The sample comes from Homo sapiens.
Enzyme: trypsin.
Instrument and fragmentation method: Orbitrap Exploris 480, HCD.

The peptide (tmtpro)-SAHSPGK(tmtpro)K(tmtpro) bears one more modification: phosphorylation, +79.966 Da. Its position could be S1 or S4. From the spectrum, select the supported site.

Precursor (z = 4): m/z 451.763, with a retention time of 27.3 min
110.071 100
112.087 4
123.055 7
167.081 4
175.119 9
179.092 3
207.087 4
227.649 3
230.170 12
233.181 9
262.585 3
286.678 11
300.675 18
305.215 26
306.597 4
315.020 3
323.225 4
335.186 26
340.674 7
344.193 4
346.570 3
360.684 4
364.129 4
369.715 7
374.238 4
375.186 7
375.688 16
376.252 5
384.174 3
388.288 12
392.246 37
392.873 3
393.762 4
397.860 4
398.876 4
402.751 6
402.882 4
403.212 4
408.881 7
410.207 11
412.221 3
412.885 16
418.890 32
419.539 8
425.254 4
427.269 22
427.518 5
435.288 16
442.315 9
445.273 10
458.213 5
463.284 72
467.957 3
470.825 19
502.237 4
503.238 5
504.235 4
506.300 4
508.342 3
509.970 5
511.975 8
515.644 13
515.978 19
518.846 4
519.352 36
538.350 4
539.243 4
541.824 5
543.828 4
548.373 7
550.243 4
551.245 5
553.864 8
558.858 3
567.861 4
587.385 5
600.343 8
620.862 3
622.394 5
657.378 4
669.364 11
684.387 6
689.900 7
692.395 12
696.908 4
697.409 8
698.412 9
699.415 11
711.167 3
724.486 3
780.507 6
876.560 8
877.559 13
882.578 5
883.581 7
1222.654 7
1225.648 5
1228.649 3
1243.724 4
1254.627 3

Checked against b3(2+) at 300.675, b1 at 392.246 and b2 at 463.284: S4 fits, no fit for S1. The modified residue is S4: (tmtpro)-SAHS(ph)PGK(tmtpro)K(tmtpro).

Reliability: 0.99
Peak assignments:
  110.071 imm H
  300.675 b3(2+)
  305.215 cleaved tag
  335.186 b4-H3PO4(2+)
  346.570 y4(3+)
  384.174 b4(2+)
  392.246 b1
  412.221 b6-H3PO4(2+)
  427.269 prec-H3PO4(4+)
  427.518 prec-H3PO4(4+)+i
  435.288 a2
  442.315 y2(2+)
  445.273 b2-H2O
  463.284 b2
  470.825 y3(2+)
  519.352 y4(2+)
  553.864 y5-H3PO4(2+)
  587.385 int PGK(tmtpro)
  600.343 b3
  622.394 y6-H3PO4(2+)
  669.364 b4-H3PO4